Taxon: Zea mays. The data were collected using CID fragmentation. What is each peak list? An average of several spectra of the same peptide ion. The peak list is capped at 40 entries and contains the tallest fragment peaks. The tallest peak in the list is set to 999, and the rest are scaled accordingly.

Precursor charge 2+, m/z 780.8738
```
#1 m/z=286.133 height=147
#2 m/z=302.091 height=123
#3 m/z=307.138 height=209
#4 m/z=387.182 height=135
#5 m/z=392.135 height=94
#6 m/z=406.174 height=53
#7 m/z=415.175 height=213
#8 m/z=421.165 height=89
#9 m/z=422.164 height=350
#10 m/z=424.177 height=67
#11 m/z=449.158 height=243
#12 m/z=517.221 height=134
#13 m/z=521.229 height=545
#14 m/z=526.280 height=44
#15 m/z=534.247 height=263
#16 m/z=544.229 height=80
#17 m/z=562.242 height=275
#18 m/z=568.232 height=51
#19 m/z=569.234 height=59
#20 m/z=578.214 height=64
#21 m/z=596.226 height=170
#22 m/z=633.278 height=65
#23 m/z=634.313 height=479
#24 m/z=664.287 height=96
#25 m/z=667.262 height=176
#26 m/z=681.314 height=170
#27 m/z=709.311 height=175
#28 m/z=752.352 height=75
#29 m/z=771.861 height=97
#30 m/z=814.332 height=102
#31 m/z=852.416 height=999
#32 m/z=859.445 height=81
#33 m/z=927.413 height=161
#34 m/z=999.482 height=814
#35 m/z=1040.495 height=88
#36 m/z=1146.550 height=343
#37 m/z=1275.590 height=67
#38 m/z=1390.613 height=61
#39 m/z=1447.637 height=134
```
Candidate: IGDEFFAFIVDC(+57.02)K
Certainty: near certain
Next best: none
Modifications: carbamidomethylation on C12
Elemental formula: C73H105N15O21S
Theoretical neutral mass: 1559.7330 Da
Share of listed intensity explained: 84%
Backbone bonds with an ion: 10 of 12
Assigned peaks:
  286.133 b(3)+
  302.091 internal-GDE
  307.138 y(2)+
  387.182 a(4)+
  392.135 internal-DEF
  406.174 internal-EFF-H2O
  415.175 b(4)+
  422.164 y(3)+
  424.177 internal-EFF
  449.158 internal-GDEF
  521.229 y(4)+
  534.247 a(5)+
  544.229 b(5)-H2O+
  562.242 b(5)+
  634.313 y(5)+
  681.314 a(6)+
  709.311 b(6)+
  771.861 precursor-H2O++
  852.416 y(7)+
  927.413 b(8)+
  999.482 y(8)+
  1040.495 b(9)+
  1146.550 y(9)+
  1275.590 y(10)+
  1390.613 y(11)+
  1447.637 y(12)+